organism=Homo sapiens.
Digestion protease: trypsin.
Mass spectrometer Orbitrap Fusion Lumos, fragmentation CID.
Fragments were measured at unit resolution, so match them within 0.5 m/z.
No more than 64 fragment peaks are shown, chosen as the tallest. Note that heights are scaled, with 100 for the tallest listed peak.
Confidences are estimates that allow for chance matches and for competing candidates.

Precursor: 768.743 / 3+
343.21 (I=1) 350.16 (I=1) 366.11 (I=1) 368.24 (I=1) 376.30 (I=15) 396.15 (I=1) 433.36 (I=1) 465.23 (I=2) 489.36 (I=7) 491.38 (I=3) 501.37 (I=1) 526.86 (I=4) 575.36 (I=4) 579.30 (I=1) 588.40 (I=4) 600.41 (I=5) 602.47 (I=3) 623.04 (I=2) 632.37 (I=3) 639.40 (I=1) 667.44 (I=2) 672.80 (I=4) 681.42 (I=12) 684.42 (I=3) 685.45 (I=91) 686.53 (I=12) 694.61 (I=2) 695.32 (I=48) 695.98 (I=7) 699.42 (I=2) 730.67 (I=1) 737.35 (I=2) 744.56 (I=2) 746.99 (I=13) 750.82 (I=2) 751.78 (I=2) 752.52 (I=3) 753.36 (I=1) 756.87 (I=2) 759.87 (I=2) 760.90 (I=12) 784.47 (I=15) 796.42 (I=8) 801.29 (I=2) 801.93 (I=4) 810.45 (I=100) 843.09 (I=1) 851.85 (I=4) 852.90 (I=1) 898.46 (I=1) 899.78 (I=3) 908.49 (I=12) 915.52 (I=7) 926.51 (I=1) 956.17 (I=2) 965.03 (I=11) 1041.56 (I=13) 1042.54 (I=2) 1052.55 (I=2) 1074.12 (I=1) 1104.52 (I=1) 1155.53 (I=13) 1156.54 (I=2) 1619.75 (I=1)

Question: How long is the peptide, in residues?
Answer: It contains 16 residues.

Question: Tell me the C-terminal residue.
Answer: Lysine, symbol K.

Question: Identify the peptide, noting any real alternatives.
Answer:
1. (tmt)-SIAVYYDNPHMVPPDK(tmt) (99%)

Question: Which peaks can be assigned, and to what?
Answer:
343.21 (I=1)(?) 350.16 (I=1)(?) 366.11 (I=1)(?) 368.24 (I=1)(?) 376.30 (I=15)(y1) 396.15 (I=1)(?) 433.36 (I=1)(?) 465.23 (I=2)(?) 489.36 (I=7)(?) 491.38 (I=3)(y2) 501.37 (I=1)(b3) 526.86 (I=4)(y7++) 575.36 (I=4)(y8++) 579.30 (I=1)(?) 588.40 (I=4)(y3) 600.41 (I=5)(b4) 602.47 (I=3)(?) 623.04 (I=2)(?) 632.37 (I=3)(y9++) 639.40 (I=1)(?) 667.44 (I=2)(?) 672.80 (I=4)(?) 681.42 (I=12)(?) 684.42 (I=3)(?) 685.45 (I=91)(y4) 686.53 (I=12)(y4 13C) 694.61 (I=2)(?) 695.32 (I=48)(b10++) 695.98 (I=7)(?) 699.42 (I=2)(?) 730.67 (I=1)(?) 737.35 (I=2)(?) 744.56 (I=2)(?) 746.99 (I=13)(?) 750.82 (I=2)(?) 751.78 (I=2)(?) 752.52 (I=3)(?) 753.36 (I=1)(?) 756.87 (I=2)(?) 759.87 (I=2)(?) 760.90 (I=12)(b11++) 784.47 (I=15)(y5) 796.42 (I=8)(?) 801.29 (I=2)(?) 801.93 (I=4)(?) 810.45 (I=100)(b12++) 843.09 (I=1)(?) 851.85 (I=4)(?) 852.90 (I=1)(?) 898.46 (I=1)(?) 899.78 (I=3)(?) 908.49 (I=12)(b6-H2O) 915.52 (I=7)(y6) 926.51 (I=1)(?) 956.17 (I=2)(?) 965.03 (I=11)(b15++) 1041.56 (I=13)(b7) 1042.54 (I=2)(b7 13C) 1052.55 (I=2)(?) 1074.12 (I=1)(?) 1104.52 (I=1)(?) 1155.53 (I=13)(b8) 1156.54 (I=2)(b8 13C) 1619.75 (I=1)(?)

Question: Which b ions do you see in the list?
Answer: b3, b4, b7, b8, b10, b11, b12 and b15.